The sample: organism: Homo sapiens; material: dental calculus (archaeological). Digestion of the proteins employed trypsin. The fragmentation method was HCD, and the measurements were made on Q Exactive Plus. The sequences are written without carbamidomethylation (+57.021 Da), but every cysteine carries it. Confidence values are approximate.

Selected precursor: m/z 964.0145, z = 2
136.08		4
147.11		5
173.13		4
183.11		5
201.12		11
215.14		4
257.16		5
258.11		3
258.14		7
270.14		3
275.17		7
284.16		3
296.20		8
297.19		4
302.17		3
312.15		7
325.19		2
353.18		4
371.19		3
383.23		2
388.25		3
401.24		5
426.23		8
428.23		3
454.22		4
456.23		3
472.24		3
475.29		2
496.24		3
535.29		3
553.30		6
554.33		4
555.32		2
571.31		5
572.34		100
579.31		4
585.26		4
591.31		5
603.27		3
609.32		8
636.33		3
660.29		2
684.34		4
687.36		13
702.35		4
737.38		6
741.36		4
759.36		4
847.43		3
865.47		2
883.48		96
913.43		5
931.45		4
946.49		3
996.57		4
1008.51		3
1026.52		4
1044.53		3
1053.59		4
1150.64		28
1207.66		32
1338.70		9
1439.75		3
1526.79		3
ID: VTLSSTMGPGIPVDPSIQK (prob. 99%)
Mods: none | Elemental formula: C84H143N21O28S | Monoisotopic mass: 1926.0132 Da | Precursor mass error: +0.6 ppm | Share of listed intensity explained: 82% | Bonds covered: 14 of 18 | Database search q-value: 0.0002 | Measured neutral mass: 1926.014 Da
Fragment ions:
y1	147.11
a2	173.13
b2-H2O	183.11
b2	201.12
internal TL	215.14
y2-H2O	257.16
y2-NH3	258.14
y2	275.17
internal TLS-H2O	284.16
b3-H2O	296.20
internal TLS	302.17
internal PVD	312.15
internal GPGI	325.19
b4-H2O	383.23
y3	388.25
b4	401.24
internal PSIQ	426.23
internal PVDPS	496.24
y5-H2O	554.33
y5	572.34
internal PGIPVD	579.31
internal PVDPSI	609.32
y6	687.36
b7-H2O	702.35
b8-H2O	759.36
y8-H2O	865.47
y8	883.48
b10-H2O	913.43
b10	931.45
y9	996.57
b11-H2O	1026.52
b11	1044.53
y10	1053.59
y11	1150.64
y12	1207.66
y13	1338.70
y14	1439.75
y15	1526.79